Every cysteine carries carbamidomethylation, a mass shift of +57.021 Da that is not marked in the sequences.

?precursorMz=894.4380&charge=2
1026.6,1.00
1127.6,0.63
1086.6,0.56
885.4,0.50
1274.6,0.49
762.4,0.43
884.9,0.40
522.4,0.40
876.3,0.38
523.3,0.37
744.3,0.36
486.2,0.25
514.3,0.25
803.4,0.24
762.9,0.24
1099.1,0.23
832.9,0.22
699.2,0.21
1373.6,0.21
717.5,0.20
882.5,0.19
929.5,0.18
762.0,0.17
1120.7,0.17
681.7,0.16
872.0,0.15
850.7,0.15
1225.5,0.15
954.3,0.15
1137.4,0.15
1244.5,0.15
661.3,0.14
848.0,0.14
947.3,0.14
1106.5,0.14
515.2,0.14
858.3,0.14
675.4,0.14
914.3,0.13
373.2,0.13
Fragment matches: 699.2 (y6); 929.5 (y8 +DD); 1026.6 (y9 +P); 1127.6 (y10 +T); 1274.6 (y11 +F); 1373.6 (y12 +V); 514.3 (b5); 661.3 (b6 +F); 762.4 (b7 +T); 885.4 (p-H2O^2)
First choice: SDLVVFTPDDPQLDAR, probability 90%
Modifications: none; Formula: C78H122N20O28; Theoretical neutral mass: 1786.8737 Da; Precursor mass error: -6.9 ppm; Share of listed intensity explained: 38%; Cleavages seen: 6 of 15; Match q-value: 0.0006

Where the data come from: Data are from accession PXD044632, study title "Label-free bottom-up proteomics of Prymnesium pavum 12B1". The sample is from Prymnesium parvum. Sample conditions: strain: 12B1; material: lyophilized cell pellet; extract: tryptic peptides (urea/SDS lysate). Digestion protease: trypsin. Note that the data were acquired on Orbitrap Fusion with CID fragmentation. The fragment scans are low resolution (about ±0.5 m/z).